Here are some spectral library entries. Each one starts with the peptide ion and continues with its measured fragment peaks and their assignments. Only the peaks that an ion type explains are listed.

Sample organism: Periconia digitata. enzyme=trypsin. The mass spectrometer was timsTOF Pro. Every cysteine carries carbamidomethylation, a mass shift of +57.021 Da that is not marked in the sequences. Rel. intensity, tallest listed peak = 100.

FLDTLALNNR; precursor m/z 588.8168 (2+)
  233.164  4 <a2>
  261.156  2 <b2>
  289.158  2 <y2>
  358.167  1 <b3-H2O>
  376.183  4 <b3>
  386.174  1 <y3-NH3>
  401.198  2 <int DTLA>
  403.201  7 <y3>
  458.750  1 <y8^2>
  459.216  4 <b4-H2O>
  477.233  5 <b4>
  516.283  22 <y4>
  643.345  4 <b6-H2O>
  661.351  3 <b6>
  700.401  35 <y6>
  801.456  45 <y7>
  898.471  15 <y8-H2O>
  899.444  1 <y8-NH3>
  916.478  100 <y8>
  1029.561  13 <y9>
  1176.626  15 <precursor>
Reliability: firm

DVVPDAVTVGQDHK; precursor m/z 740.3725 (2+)
  383.192  4 <int VPDA>
  484.239  6 <int PDAVT>
  526.248  2 <b5>
  574.799  3 <y11-H2O^2>
  584.288  21 <y5>
  624.821  3 <y12-NH3^2>
  683.344  8 <y6>
  784.381  6 <y7>
  883.446  15 <y8>
  1051.527  3 <y10-H2O>
  1069.514  2 <y10>
  1166.579  100 <y11>
  1265.645  11 <y12>
  1479.730  84 <precursor>
Reliability: firm